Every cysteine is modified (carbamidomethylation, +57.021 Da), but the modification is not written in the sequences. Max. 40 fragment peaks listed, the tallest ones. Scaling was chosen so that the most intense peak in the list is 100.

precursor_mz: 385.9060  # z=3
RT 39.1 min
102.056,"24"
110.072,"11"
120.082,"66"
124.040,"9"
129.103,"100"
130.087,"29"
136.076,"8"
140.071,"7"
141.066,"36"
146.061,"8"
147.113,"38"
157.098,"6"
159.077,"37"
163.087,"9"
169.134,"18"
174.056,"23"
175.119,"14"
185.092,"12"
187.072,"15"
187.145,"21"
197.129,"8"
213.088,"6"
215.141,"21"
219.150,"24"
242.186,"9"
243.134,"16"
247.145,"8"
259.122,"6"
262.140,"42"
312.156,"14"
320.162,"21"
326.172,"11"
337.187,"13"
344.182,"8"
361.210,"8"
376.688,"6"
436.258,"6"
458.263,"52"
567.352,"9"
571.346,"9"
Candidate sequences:
1) IETLKIPVDK [0.99]
Modified residues: none; Theoretical neutral mass: 1154.6911 Da; Bonds covered: 7 of 9; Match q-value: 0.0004; Protein match: Polyribonucleotide nucleotidyltransferase (pnp, A0AA87NT67); Position in protein: 553-562; Precursor neutral mass: 1154.696 Da; Order not fixed by the main ion series: I1-E2, L4-K5
Explained peaks:
- 102.056: immonium E
- 129.103: y1-H2O
- 130.087: y1-NH3
- 147.113: y1
- 215.141: a2
- 243.134: b2
- 262.140: y2
- 312.156: PVD internal
- 326.172: b3-H2O
- 344.182: b3
- 361.210: y3
- 458.263: y4
- 567.352: b5-H2O
- 571.346: y5

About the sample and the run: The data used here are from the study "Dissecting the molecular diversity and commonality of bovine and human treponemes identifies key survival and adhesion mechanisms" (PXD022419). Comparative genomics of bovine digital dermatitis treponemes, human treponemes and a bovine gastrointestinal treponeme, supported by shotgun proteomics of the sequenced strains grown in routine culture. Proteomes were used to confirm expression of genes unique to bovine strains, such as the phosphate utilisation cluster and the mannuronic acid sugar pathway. Sample details: organism: Treponema sp. T19; material: cell pellet. Enzyme: trypsin. Tandem mass spectra were obtained on Q Exactive.